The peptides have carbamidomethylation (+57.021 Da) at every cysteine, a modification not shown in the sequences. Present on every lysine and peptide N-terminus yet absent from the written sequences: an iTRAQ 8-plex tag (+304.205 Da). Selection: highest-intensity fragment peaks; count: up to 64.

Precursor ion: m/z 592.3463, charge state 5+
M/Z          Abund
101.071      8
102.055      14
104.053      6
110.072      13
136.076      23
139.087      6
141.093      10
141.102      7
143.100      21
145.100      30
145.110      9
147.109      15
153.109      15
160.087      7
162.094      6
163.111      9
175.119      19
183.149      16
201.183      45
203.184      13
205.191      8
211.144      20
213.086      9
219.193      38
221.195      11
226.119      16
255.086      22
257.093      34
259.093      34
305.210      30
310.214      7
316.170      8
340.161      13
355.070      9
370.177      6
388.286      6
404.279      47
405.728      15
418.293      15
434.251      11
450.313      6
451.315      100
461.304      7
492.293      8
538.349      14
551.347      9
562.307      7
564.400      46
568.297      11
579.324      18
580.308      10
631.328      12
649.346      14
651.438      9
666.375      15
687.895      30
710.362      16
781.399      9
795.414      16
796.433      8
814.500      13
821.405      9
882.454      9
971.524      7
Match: VFDEFKPLVEEPQNLIK
Conf.: 0.99
Molecular formula: C117[13C]21H221N30[15N]3O37
Mass error: -3.1 ppm
Matched intensity: 33%
Backbone bonds with an ion: 7 of 16
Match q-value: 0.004
Order taken from the database: F5-K6, P7-L15
Explained peaks: 451.315 [y1 +K], 564.400 [y2 +I], 404.279 [b1 +V], 551.347 [b2 +F], 666.375 [b3 +D], 795.414 [b4 +E], 687.895 [b6++ +FK], 310.214 [int(PLV)], 340.161 [int(PQN)], 568.297 [int(PLVEE)], 101.071 [immonium Q], 102.055 [immonium E], 305.210 [tag ion]

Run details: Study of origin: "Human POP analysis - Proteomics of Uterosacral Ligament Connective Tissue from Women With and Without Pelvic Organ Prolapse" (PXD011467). organism=Homo sapiens. Experimental condition: material: uterosacral ligament connective tissue. Protein digestion was performed with trypsin. Mass spectrometer: Q Exactive.